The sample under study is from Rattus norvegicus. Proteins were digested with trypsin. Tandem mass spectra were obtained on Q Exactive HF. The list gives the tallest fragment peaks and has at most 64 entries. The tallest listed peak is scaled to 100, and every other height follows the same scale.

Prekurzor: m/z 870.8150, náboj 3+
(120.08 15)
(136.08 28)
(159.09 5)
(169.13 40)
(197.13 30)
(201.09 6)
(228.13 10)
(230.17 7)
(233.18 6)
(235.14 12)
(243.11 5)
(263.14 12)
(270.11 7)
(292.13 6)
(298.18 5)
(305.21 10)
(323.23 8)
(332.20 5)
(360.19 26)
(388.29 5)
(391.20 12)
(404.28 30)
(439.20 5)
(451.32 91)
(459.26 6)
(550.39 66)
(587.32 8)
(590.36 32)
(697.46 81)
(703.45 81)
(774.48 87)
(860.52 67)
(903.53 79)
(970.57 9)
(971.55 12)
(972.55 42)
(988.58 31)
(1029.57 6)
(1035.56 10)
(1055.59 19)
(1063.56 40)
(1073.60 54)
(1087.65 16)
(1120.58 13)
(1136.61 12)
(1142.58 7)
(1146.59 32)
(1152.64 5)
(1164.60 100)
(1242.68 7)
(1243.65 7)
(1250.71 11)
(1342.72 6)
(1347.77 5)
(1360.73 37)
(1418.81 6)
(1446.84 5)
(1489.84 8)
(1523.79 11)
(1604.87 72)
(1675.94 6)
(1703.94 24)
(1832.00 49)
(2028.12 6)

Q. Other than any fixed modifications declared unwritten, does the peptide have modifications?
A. Yes. What should be reported: a TMTpro tag on the N-terminus, carbamidomethylation on C6 and a TMTpro tag on K16.

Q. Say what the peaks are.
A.
ion	m/z
y1	451.32
y2	550.39
y3	697.46
y4	860.52
y5	988.58
y6	1087.65
y7	1250.71
y9	1446.84
b1	404.28
b2	590.36
b3	703.45
b4	774.48
b5	903.53
b6	1063.56
b7	1164.60
b9	1360.73
b10	1523.79
y5-NH3	971.55
b7-H2O	1146.59
b8-H2O	1243.65
b9-H2O	1342.72
a6	1035.56
a7	1136.61
PV-CO internal	169.13
PV internal	197.13
AE internal	201.09
VQ internal	228.13
QY internal	292.13
TPV internal	298.18
PVY internal	360.19
YVQ internal	391.20
QYF internal	439.20
PVYV internal	459.26
PVYVQ internal	587.32
imm F	120.08
imm Y	136.08
imm W	159.09
intact tag	305.21

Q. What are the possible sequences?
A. (tmtpro)-VWLAEC(cam)TPVYVQYFVK(tmtpro) - 0.99

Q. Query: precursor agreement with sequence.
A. m/z (calc) = 870.8144; error = +0.7 ppm.

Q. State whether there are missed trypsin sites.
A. No site was missed.

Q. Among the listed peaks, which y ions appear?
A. y1, y2, y3, y4, y5, y6, y7 and y9.

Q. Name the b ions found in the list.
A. b1, b2, b3, b4, b5, b6, b7, b9 and b10.